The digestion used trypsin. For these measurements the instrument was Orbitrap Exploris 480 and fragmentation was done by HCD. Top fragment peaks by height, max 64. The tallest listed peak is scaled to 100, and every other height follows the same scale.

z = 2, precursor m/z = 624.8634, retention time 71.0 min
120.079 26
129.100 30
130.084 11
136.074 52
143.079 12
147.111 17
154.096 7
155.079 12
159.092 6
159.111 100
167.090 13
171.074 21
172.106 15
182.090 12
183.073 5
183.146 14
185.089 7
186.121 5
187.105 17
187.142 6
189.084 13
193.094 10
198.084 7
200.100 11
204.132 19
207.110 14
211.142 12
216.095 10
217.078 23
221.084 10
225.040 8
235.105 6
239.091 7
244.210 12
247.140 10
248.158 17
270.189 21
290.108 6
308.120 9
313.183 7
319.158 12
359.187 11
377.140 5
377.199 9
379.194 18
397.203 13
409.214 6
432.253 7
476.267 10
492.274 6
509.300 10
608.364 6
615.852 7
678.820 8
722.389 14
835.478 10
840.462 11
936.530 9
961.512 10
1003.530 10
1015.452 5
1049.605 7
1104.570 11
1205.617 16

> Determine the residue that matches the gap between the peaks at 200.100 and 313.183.
Between the peaks lies a gap of 113.083, matching leucine or isoleucine (L/I), for which the residue mass is 113.084.

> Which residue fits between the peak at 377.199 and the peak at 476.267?
The residue matching the gap of 99.068 is valine (V), residue mass 99.068.

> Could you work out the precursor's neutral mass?
Neutral mass: 1247.712 Da; formula: (m/z − 1.00728) × 2.

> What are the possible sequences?
QALTLVFVETK, probability 99%

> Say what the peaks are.
- 120.079: immonium F
- 129.100: y1-H2O
- 130.084: y1-NH3
- 147.111: y1
- 172.106: a2
- 182.090: b2-H2O
- 183.073: b2-NH3
- 200.100: b2
- 248.158: y2
- 313.183: b3
- 359.187: y3-H2O
- 377.199: y3
- 397.203: b4-NH3
- 476.267: y4
- 509.300: b5-H2O
- 608.364: b6-H2O
- 615.852: prec-H2O++
- 835.478: y7
- 936.530: y8
- 1049.605: y9

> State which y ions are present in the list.
y1, y2, y3, y4, y7, y8 and y9.

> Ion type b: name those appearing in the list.
b2 and b3.